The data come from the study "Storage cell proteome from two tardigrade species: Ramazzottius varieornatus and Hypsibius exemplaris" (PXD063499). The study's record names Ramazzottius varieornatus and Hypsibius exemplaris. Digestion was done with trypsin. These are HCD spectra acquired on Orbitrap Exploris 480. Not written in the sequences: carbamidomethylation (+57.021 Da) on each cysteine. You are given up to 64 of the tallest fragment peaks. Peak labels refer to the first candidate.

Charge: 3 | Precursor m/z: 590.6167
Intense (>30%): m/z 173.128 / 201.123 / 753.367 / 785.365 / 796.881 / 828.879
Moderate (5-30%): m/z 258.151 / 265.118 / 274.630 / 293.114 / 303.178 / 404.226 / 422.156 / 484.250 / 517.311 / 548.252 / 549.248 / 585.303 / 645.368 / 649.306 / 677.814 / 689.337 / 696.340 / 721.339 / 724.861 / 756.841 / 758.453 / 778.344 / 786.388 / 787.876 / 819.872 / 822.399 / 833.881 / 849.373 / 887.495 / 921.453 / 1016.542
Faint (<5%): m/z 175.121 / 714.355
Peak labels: {"a2": 173.128, "y1": 175.121, "b2": 201.123, "y4²⁺": 274.630, "y4-CH4SO": 484.250, "y4": 548.252, "y5-CH4SO": 585.303, "y5": 649.306, "y12²⁺": 677.814, "y13-CH4SO²⁺": 689.337, "y13²⁺": 721.339, "y15-CH4SO²⁺": 753.367, "y14²⁺": 756.841, "y6": 778.344, "y15²⁺": 785.365, "y16-CH4SO²⁺": 796.881, "y16-H2O²⁺": 819.872, "b9": 822.399, "y16²⁺": 828.879, "y7": 849.373, "b10": 921.453}
Sequence: ISGASVDVAVAETPEM[+15.9949]R with a sodium ion in place of a proton (+21.982 Da); the site is not settled - fairly high, 85%; alternatively something else - very low, 15%
Source protein: CAHS6 (RvY_01096-1, A0A1D1UM97)
Taxon: Ramazzottius varieornatus
Observed mass: 1768.828 Da